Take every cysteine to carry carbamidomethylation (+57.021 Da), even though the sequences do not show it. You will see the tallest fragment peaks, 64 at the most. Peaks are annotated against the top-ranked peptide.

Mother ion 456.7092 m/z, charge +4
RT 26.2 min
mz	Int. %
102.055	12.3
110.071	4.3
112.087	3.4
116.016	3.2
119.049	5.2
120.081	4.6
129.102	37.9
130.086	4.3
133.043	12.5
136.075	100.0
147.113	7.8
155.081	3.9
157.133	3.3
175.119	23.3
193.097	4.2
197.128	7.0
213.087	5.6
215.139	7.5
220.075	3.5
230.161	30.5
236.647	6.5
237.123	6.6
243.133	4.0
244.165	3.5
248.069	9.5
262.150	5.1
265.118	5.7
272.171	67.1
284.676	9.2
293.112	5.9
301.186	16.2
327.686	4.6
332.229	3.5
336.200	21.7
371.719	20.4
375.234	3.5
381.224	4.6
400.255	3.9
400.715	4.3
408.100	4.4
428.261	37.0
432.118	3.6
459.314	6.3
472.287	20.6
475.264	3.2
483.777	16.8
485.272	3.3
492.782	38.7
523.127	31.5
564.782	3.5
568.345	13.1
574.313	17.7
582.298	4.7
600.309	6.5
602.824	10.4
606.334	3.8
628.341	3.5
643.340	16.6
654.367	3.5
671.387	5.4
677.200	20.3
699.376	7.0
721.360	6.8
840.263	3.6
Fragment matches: y1 +R (175.119), y3 +KR (459.314), y3^2 (230.161), y5 +PD (671.387), y5^2 (336.200), y6^2 +A (371.719), y7^2 +L (428.261), y8^2 +E (492.782), y9^2 +Y (574.313), y10^2 +G (602.824), b2 +CS (248.069), b3 +C (408.100), b4 +D (523.127), b6 +PG (677.200), b7 +Y (840.263), y5-NH3 (654.367), y5-NH3^2 (327.686), y8-H2O^2 (483.777), a1 (133.043), a2 (220.075), internal PG (155.081), internal DP (213.087), internal EL-CO (215.139), internal EL (243.133), internal YE-CO (265.118), internal YE (293.112), immonium E (102.055), immonium R-NH3 (112.087), immonium Y (136.075)
Suggested sequence: CSCDPGYELAPDKRR [confident, 99%]
Mods: only the fixed ones | Molecular formula: C74H118N24O26S2 | Monoisotopic mass: 1822.8091 Da | Cleavages seen: 11 of 14 | Taxon: Homo sapiens | Residues whose order the peaks leave open: C1-S2, P11-D12, K13-R14

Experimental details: Sample origin: Homo sapiens. Recorded for this sample: method: strong cation exchange fractionation; extract: strong cation exchange peptide fraction; fraction: SCX fraction 5. The protein sample was treated with trypsin for digestion. Peptide fragmentation: HCD.